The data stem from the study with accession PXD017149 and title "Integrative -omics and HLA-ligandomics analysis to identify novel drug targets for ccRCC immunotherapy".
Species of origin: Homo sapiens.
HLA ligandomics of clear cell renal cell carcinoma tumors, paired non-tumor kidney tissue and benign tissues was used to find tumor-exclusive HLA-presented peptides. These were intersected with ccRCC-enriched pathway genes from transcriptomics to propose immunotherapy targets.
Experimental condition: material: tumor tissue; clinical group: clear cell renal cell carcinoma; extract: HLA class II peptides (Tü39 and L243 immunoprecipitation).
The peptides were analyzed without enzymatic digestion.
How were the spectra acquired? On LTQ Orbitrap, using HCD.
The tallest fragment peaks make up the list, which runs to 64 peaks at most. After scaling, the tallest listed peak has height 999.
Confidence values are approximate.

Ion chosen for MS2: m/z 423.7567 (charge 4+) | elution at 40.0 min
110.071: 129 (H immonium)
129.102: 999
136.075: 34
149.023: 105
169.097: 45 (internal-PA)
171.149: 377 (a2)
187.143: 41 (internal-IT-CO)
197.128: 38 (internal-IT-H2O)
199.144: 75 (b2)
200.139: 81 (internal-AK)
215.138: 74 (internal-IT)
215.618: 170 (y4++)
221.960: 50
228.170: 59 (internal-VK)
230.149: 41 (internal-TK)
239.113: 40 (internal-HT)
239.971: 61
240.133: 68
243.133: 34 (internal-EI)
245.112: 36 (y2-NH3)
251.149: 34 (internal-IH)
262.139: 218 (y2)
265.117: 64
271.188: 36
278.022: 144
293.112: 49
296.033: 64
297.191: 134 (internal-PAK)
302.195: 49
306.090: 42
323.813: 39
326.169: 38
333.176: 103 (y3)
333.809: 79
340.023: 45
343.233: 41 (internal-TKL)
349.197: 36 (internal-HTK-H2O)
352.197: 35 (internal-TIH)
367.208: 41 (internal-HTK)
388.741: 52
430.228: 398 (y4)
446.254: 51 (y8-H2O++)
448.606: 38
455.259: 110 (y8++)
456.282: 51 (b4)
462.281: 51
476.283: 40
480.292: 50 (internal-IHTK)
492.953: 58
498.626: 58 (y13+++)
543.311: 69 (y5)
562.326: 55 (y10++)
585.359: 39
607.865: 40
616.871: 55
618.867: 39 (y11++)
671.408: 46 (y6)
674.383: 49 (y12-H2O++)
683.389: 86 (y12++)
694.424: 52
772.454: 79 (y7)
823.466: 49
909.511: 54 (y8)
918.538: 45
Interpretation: VVKEITIHTKLPAKD [high, 99%]
Modifications: none
Precursor error: -0.3 ppm
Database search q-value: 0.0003
Neutral mass: 1690.998 Da